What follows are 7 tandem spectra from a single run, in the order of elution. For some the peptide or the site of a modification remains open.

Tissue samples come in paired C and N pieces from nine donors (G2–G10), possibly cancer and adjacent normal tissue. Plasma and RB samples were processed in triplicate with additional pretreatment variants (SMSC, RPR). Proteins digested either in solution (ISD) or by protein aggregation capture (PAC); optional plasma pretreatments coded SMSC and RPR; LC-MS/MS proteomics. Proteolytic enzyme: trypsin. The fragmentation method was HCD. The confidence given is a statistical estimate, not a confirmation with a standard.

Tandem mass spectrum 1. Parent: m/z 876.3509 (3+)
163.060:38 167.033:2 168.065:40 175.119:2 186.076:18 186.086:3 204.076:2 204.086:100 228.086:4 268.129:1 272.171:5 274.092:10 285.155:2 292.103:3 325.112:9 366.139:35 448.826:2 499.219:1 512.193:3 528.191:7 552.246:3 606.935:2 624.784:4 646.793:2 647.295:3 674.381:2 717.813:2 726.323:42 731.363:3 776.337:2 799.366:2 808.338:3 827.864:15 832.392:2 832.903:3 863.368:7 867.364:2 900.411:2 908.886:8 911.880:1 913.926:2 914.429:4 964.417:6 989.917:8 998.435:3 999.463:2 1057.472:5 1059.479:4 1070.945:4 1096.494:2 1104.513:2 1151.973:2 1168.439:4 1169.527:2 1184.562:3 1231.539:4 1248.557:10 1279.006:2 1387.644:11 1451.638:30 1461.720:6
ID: ANVTSENNM[Oxidation]PR plus an N-glycan near 1378 Da; its composition is open
Confidence in the match: very likely, 90%
Measured neutral mass: 2626.031 Da
Peak annotations:
| m/z | ion |
|---|---|
| 168.065 | HexNAc-2H2O oxonium |
| 175.119 | y1 |
| 186.076 | HexNAc-H2O oxonium |
| 186.086 | b2 |
| 204.086 | HexNAc oxonium |
| 268.129 | b3-NH3 |
| 272.171 | y2 |
| 285.155 | b3 |
| 366.139 | HexHexNAc oxonium |
| 528.191 | Hex2HexNAc oxonium |
| 552.246 | Y2^3 |
| 624.784 | Y0^2 |
| 647.295 | y5 |
| 726.323 | Y1^2 |
| 776.337 | y6 |
| 799.366 | y7-CH4SO |
| 827.864 | Y2^2 |
| 863.368 | y7 |
| 900.411 | y8-CH4SO |
| 908.886 | Y3^2 |
| 964.417 | y8 |
| 989.917 | Y4^2 |
| 1070.945 | Y5^2 |
| 1248.557 | Y0 |
| 1451.638 | Y1 |

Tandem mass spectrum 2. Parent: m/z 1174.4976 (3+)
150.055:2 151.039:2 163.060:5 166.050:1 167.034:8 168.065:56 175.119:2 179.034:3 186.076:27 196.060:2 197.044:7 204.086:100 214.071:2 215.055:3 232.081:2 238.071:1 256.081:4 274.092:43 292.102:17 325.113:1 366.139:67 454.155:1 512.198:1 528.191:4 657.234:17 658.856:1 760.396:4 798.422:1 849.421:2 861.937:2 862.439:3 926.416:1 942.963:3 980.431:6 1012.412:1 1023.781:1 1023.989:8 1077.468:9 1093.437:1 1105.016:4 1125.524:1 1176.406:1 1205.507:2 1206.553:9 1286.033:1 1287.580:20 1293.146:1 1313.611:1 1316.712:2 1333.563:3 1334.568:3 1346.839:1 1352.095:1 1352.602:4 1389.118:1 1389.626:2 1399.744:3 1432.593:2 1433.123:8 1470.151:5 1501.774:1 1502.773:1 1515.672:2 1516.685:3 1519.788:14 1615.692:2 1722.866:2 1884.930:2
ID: KLNYTLSQGHR carrying about 2205 Da of N-glycan of unsettled composition
Confidence in the match: very likely, 90%
Measured neutral mass: 3520.471 Da
Peak annotations:
| m/z | ion |
|---|---|
| 168.065 | HexNAc-2H2O oxonium |
| 175.119 | y1 |
| 186.076 | HexNAc-H2O oxonium |
| 204.086 | HexNAc oxonium |
| 274.092 | NeuAc-H2O oxonium |
| 292.102 | NeuAc oxonium |
| 366.139 | HexHexNAc oxonium |
| 528.191 | Hex2HexNAc oxonium |
| 657.234 | HexHexNAcNeuAc oxonium |
| 658.856 | Y0^2 |
| 760.396 | Y1^2 |
| 798.422 | y7 |
| 861.937 | Y2^2 |
| 862.439 | Y2^2 isotope |
| 942.963 | Y3^2 |
| 1023.989 | Y4^2 |
| 1105.016 | Y5^2 |
| 1316.712 | Y0 |
| 1519.788 | Y1 |
| 1722.866 | Y2 |
| 1884.930 | Y3 |

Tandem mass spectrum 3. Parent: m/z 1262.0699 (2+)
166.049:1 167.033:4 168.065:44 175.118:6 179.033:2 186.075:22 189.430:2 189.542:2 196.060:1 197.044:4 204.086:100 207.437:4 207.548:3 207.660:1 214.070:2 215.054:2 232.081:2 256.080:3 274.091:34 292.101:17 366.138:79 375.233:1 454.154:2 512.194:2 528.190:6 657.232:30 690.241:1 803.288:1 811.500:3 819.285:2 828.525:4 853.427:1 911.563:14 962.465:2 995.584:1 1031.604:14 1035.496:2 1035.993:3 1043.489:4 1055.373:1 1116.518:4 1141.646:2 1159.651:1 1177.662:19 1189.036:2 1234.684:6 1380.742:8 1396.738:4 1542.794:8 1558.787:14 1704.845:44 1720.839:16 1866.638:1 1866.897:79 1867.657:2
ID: LLN[Glycan:HexNAc3Hex4Fuc1NeuAc1]LTVR
Confidence in the match: very likely, 90%
Measured neutral mass: 2522.125 Da | Stretches of unproven order: L1-L4, T5-V6
Peak annotations:
| m/z | ion |
|---|---|
| 168.065 | HexNAc-2H2O oxonium |
| 175.118 | y1 |
| 186.075 | HexNAc-H2O oxonium |
| 204.086 | HexNAc oxonium |
| 274.091 | NeuAc-H2O oxonium |
| 292.101 | NeuAc oxonium |
| 366.138 | HexHexNAc oxonium |
| 375.233 | y3 |
| 512.194 | HexHexNAcFuc oxonium |
| 528.190 | Hex2HexNAc oxonium |
| 657.232 | HexHexNAcNeuAc oxonium |
| 828.525 | Y0 |
| 1031.604 | Y1 |
| 1177.662 | Y1+Fuc |
| 1234.684 | Y2 |
| 1380.742 | Y2+Fuc |
| 1396.738 | Y3 |
| 1558.787 | Y4 |
| 1720.839 | Y5 |

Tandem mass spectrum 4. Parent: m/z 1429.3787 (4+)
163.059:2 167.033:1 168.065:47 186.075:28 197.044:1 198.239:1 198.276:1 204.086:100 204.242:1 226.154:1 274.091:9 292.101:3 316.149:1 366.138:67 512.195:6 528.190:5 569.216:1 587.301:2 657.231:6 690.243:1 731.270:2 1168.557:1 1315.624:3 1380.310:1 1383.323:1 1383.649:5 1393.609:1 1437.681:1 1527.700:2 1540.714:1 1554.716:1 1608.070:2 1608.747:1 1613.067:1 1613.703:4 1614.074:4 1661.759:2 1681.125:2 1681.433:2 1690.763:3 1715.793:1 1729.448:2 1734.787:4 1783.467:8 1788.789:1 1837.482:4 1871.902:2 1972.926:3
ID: none found
Measured neutral mass: 5713.486 Da

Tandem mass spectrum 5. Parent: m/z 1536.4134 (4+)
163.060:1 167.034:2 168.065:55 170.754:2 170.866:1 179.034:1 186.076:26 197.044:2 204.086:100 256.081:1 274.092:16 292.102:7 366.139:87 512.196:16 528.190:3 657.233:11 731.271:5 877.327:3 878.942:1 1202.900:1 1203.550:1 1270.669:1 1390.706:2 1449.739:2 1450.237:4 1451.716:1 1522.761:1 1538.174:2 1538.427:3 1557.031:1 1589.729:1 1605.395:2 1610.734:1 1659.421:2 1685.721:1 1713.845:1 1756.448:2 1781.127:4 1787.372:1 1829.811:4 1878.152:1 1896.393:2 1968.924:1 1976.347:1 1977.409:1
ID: unassigned
Measured neutral mass: 6141.624 Da

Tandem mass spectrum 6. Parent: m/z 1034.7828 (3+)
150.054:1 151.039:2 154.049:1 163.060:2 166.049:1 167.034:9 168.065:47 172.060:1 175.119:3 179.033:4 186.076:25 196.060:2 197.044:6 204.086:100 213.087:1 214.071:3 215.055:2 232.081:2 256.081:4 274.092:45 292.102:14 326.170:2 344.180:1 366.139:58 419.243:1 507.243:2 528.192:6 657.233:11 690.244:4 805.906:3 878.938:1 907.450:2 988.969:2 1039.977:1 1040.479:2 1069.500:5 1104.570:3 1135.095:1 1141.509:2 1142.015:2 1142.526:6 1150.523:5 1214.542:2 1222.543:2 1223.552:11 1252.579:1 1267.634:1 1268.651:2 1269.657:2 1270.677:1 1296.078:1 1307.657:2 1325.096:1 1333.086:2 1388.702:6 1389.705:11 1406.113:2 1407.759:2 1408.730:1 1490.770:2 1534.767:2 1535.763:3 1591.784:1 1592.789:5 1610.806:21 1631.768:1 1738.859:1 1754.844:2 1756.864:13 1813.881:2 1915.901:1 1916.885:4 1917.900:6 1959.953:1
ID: ETIYPN[Glycan:HexNAc3Hex4Fuc1NeuAc1]ASLLMR
Confidence in the match: very likely, 90%
Measured neutral mass: 3101.327 Da | Stretches of unproven order: E1-I3, P5-L9, L10-M11
Peak annotations:
| m/z | ion |
|---|---|
| 168.065 | HexNAc-2H2O oxonium |
| 175.119 | y1 |
| 186.076 | HexNAc-H2O oxonium |
| 204.086 | HexNAc oxonium |
| 213.087 | b2-H2O |
| 274.092 | NeuAc-H2O oxonium |
| 292.102 | NeuAc oxonium |
| 326.170 | b3-H2O |
| 344.180 | b3 |
| 366.139 | HexHexNAc oxonium |
| 419.243 | y3 |
| 507.243 | b4 |
| 528.192 | Hex2HexNAc oxonium |
| 657.233 | HexHexNAcNeuAc oxonium |
| 805.906 | Y1^2 |
| 878.938 | Y1+Fuc^2 |
| 907.450 | Y2^2 |
| 1069.500 | Y4^2 |
| 1150.523 | Y5^2 |
| 1610.806 | Y1 |
| 1756.864 | Y1+Fuc |
| 1813.881 | Y2 |
| 1959.953 | Y2+Fuc |

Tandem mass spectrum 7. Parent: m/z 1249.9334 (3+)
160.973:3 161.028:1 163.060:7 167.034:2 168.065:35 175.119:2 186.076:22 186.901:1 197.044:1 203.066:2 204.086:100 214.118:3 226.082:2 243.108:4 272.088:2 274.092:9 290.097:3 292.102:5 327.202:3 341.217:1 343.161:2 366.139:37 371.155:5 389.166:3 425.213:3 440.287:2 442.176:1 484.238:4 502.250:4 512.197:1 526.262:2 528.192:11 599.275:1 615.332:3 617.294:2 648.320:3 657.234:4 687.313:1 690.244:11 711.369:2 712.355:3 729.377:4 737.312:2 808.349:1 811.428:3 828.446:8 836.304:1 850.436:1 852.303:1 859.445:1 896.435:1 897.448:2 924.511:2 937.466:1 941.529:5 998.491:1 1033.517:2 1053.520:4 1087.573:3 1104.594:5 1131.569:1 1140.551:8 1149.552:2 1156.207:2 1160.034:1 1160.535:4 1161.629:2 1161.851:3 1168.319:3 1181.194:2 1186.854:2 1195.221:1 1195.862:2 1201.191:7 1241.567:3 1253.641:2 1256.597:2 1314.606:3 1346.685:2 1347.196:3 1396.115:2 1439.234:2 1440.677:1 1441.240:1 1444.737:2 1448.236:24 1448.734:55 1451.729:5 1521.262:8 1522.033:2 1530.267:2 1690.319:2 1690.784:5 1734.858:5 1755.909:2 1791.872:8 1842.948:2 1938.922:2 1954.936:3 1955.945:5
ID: SDSVILNVLYGPDAPTISPLNTSYR carrying about 1054 Da of N-glycan of unsettled composition, taking the precursor as the M+1 isotope peak
Confidence in the match: very likely, 90%
Measured neutral mass: 3746.778 Da
Peak annotations:
| m/z | ion |
|---|---|
| 168.065 | HexNAc-2H2O oxonium |
| 175.119 | y1 |
| 186.076 | HexNAc-H2O oxonium |
| 203.066 | b2 |
| 204.086 | HexNAc oxonium |
| 214.118 | NV internal |
| 272.088 | b3-H2O |
| 290.097 | b3 |
| 327.202 | LNV internal |
| 341.217 | ILN internal |
| 366.139 | HexHexNAc oxonium |
| 371.155 | b4-H2O |
| 389.166 | b4 |
| 425.213 | y3 |
| 440.287 | VILN internal |
| 484.238 | b5-H2O |
| 502.250 | b5 |
| 526.262 | y4 |
| 528.192 | Hex2HexNAc oxonium |
| 615.332 | b6 |
| 711.369 | b7-H2O |
| 712.355 | b7-NH3 |
| 729.377 | b7 |
| 811.428 | b8-NH3 |
| 828.446 | b8 |
| 850.436 | y7 |
| 924.511 | b9-NH3 |
| 937.466 | y8 |
| 941.529 | b9 |
| 1087.573 | b10-NH3 |
| 1104.594 | b10 |
| 1346.685 | Y0^2 |
| 1347.196 | Y0^2 isotope |
| 1444.737 | b14 |
| 1448.236 | Y1^2 |
| 1448.734 | Y1^2 isotope |
| 1755.909 | b17 |
| 1842.948 | b18 |